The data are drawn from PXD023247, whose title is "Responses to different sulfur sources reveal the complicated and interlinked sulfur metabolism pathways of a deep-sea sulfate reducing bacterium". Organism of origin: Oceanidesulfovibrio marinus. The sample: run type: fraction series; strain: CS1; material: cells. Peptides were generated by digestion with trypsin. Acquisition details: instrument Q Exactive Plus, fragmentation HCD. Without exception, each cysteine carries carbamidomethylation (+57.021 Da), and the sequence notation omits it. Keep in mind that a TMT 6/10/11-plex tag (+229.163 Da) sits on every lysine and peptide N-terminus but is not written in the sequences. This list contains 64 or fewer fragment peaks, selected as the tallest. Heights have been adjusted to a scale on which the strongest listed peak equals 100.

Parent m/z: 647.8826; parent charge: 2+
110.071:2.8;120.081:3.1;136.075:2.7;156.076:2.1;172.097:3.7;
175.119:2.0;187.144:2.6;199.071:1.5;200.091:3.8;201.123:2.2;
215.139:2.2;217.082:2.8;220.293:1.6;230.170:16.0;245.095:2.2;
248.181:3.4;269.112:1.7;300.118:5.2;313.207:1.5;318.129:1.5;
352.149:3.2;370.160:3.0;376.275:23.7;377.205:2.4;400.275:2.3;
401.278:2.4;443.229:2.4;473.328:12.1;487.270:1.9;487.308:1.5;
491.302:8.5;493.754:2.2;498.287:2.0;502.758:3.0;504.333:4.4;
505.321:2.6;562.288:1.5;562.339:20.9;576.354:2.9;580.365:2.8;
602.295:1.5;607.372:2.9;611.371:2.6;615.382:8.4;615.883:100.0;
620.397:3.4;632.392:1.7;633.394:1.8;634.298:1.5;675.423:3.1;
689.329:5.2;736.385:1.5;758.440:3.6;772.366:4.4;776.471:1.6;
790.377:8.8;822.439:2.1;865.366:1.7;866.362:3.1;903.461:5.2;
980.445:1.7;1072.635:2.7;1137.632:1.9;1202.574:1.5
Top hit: M[Oxidation]ANIFPK - 90%
Mods: oxidation on M1
Elemental formula: C54[13C]8H101N11[15N]2O14S
Share of listed intensity explained: 50%
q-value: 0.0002
Neutral mass: 1293.751 Da
Peak identities:
- y1, 376.275
- y2, 473.328
- y3, 620.397
- b1, 377.205
- b3, 562.288
- b5, 822.439
- b3-CH4SO, 498.287
- b4-CH4SO, 611.371
- b5-CH4SO, 758.440
- precursor-CH4SO++, 615.883
- immonium F, 120.081
- whole tag, 230.170